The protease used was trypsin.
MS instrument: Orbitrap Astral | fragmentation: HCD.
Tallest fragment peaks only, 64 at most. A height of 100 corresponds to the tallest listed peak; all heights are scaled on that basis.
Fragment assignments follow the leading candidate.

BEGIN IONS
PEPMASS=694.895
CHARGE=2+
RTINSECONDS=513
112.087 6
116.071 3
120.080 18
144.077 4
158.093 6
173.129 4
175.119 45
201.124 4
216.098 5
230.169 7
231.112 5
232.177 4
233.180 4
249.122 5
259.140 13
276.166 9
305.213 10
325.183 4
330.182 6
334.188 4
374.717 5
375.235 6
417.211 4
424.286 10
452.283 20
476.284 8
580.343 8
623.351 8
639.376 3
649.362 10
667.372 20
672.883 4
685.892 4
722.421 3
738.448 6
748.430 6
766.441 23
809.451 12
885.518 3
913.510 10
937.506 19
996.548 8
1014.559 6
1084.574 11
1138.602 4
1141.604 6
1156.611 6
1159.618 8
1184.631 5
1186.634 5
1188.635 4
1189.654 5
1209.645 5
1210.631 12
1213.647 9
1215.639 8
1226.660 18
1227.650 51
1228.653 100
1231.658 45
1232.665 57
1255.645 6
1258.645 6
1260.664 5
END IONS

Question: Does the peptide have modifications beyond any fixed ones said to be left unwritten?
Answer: Yes, list a TMTpro tag on the N-terminus.

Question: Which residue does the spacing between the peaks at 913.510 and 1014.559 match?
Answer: Spacing 101.049 -> threonine (T), residue mass 101.048.

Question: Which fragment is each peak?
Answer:
R-NH3 immonium	112.087
F immonium	120.080
y1-NH3	158.093
y1	175.119
y2-NH3	259.140
y2	276.166
whole tag	305.213
y3	375.235
a1	424.286
b1	452.283
y4	476.284
b2	580.343
y5	623.351
a3	639.376
b3-H2O	649.362
b3	667.372
precursor-H2O²⁺	685.892
y6	722.421
a4	738.448
b4-H2O	748.430
b4	766.441
y7	809.451
a5	885.518
b5	913.510
y8	937.506
b6-H2O	996.548
b6	1014.559

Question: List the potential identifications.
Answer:
  [+304.2071]-FQSVFTVTR | 0.99

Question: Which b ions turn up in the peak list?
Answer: b1, b2, b3, b4, b5 and b6.

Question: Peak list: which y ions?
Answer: y1, y2, y3, y4, y5, y6, y7 and y8.

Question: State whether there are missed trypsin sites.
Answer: Missed cleavages: none.

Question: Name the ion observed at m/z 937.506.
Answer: m/z 937.506 is labelled y8, which refers to the last 8 residues (QSVFTVTR), charge 1+.